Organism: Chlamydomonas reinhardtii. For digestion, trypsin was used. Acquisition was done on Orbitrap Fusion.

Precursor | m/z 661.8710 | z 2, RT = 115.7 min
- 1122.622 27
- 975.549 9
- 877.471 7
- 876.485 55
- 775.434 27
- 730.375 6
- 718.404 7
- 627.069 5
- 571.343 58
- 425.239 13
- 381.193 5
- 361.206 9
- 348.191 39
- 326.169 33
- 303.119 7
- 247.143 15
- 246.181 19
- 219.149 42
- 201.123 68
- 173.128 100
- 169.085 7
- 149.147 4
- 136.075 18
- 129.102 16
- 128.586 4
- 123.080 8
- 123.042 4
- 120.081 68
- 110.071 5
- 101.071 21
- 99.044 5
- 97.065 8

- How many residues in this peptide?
  Residue count: 12.

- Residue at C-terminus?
  K, that is, lysine.

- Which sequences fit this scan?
  TVFVTGFPIDVK
Certainty: 0.99

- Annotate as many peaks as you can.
  246.181 y2, 361.206 y3, 571.343 y5, 775.434 y7, 876.485 y8, 975.549 y9, 1122.622 y10, 201.123 b2, 348.191 b3, 129.102 y1-H2O, 173.128 a2, 219.149 int. VF-CO, 247.143 int. VF, 326.169 int. PID, 425.239 int. PIDV, 120.081 Imm-F